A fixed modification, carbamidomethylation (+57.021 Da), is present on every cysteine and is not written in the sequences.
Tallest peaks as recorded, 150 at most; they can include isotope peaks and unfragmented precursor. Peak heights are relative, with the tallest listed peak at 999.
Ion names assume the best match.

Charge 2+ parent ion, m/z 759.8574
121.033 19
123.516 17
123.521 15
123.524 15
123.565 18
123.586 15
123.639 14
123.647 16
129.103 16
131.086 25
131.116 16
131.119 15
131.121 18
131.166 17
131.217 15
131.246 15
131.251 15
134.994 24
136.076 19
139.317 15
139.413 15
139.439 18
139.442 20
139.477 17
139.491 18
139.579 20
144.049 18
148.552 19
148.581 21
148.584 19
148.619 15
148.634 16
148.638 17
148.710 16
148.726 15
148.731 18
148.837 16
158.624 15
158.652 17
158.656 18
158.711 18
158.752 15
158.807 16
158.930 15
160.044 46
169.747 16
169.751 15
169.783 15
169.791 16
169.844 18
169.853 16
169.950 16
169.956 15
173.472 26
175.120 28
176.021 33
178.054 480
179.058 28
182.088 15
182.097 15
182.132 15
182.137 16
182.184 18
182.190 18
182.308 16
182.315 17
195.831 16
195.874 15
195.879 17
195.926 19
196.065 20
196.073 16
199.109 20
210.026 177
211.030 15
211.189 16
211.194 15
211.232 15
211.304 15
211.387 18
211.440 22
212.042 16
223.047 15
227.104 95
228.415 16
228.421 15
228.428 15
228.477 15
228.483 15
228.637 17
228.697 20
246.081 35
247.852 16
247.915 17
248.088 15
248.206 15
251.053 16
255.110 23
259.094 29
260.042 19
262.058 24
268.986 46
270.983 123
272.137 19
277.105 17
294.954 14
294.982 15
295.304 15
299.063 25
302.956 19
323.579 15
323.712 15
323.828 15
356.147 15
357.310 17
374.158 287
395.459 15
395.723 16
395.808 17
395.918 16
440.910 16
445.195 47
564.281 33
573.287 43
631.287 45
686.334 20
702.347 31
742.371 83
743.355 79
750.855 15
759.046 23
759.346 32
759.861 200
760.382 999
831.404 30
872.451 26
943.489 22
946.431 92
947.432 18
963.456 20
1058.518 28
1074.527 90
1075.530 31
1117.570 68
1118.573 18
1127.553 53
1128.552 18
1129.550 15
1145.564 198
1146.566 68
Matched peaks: 277.105 y2 +EE; 374.158 y3 +P; 445.195 y4 +A; 573.287 y5 +K; 702.347 y12^2; 272.137 b2 +DR; 631.287 b5 +PFD; 831.404 b7 +SI; 946.431 b8 +D; 1074.527 b9 +K; 1145.564 b10 +A; 686.334 b12^2 +PE; 259.094 y2-H2O; 356.147 y3-H2O; 255.110 b2-NH3; 1127.553 b10-H2O; 564.281 b10-H2O^2; 1117.570 a10; 750.855 p-H2O^2; 759.861 p^2; 947.432 b8 iso1; 1075.530 b9 iso1; 1118.573 a10 iso1; 1128.552 b10-H2O iso1; 1129.550 b10-H2O iso2; 1146.566 b10 iso1
Rank 1: DRPFDSIDKAPEE 99%
Chemical formula: C65H99N17O25
Calculated monoisotopic mass: 1517.6998 Da
Precursor mass error: +0.3 ppm
Intensity explained: 27%
Bond coverage: 9 of 12
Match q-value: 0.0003
Measured neutral mass: 1517.700 Da

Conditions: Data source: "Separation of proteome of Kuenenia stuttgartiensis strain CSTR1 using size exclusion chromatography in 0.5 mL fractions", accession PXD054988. The sample is from Candidatus Kuenenia stuttgartensis. Recorded for this sample: run type: fraction series; strain: CSTR1; material: cell extract; extract: size exclusion fraction F18 (0.5 mL); fraction: F18. The protease here was trypsin. Which instrument and fragmentation? Orbitrap Fusion and HCD.